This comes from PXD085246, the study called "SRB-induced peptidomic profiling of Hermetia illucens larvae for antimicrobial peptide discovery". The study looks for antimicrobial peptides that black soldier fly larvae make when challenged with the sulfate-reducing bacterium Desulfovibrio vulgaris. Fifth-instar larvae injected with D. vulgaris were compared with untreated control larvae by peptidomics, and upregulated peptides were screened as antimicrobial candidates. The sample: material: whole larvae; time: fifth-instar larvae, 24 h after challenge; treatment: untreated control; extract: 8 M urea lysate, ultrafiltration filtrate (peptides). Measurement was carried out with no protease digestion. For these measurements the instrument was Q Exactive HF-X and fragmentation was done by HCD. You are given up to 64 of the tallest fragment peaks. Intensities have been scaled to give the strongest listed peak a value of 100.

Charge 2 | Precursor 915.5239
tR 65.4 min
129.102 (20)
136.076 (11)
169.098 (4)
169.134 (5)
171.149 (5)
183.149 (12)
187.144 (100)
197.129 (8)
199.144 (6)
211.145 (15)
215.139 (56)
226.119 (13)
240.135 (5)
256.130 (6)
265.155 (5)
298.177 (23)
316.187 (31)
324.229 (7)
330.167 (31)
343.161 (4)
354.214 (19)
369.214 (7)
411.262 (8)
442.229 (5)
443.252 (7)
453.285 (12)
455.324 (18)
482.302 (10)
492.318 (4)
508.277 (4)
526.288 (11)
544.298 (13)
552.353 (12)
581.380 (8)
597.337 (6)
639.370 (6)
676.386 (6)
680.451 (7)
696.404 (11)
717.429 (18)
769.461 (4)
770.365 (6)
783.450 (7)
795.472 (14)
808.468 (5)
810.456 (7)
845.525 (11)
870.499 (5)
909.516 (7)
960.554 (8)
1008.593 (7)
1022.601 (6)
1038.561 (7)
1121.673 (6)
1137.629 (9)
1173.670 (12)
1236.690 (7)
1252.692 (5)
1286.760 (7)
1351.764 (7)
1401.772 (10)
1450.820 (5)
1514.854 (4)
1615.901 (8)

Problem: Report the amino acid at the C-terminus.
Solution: Phenylalanine [F].

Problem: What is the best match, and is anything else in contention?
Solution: TITLDLNVDKPQKVVF 99%

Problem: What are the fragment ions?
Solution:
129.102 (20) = n/a
136.076 (11) = n/a
169.098 (4) = n/a
169.134 (5) = n/a
171.149 (5) = int VV-CO
183.149 (12) = n/a
187.144 (100) = a2
197.129 (8) = b2-H2O
199.144 (6) = int VV
211.145 (15) = n/a
215.139 (56) = b2
226.119 (13) = int PQ
240.135 (5) = n/a
256.130 (6) = n/a
265.155 (5) = y2
298.177 (23) = b3-H2O
316.187 (31) = b3
324.229 (7) = n/a
330.167 (31) = int TLD
343.161 (4) = int DLN
354.214 (19) = int KPQ
369.214 (7) = n/a
411.262 (8) = b4-H2O
442.229 (5) = int DLNV
443.252 (7) = int ITLD
453.285 (12) = int PQKV
455.324 (18) = n/a
482.302 (10) = n/a
492.318 (4) = y4
508.277 (4) = n/a
526.288 (11) = b5-H2O
544.298 (13) = b5
552.353 (12) = int PQKVV
581.380 (8) = n/a
597.337 (6) = n/a
639.370 (6) = b6-H2O
676.386 (6) = n/a
680.451 (7) = n/a
696.404 (11) = n/a
717.429 (18) = y6
769.461 (4) = n/a
770.365 (6) = n/a
783.450 (7) = b14++
795.472 (14) = n/a
808.468 (5) = n/a
810.456 (7) = n/a
845.525 (11) = y7
870.499 (5) = b8
909.516 (7) = n/a
960.554 (8) = y8
1008.593 (7) = n/a
1022.601 (6) = n/a
1038.561 (7) = n/a
1121.673 (6) = n/a
1137.629 (9) = n/a
1173.670 (12) = y10
1236.690 (7) = n/a
1252.692 (5) = n/a
1286.760 (7) = y11
1351.764 (7) = n/a
1401.772 (10) = y12
1450.820 (5) = n/a
1514.854 (4) = y13
1615.901 (8) = y14

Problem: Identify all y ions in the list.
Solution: y2, y4, y6, y7, y8, y10, y11, y12, y13 and y14.

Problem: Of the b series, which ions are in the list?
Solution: b2, b3, b5, b8 and b14.

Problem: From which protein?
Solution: Uncharacterized protein (HERILL_LOCUS4199, A0A7R8YSW8), residues 624 to 639.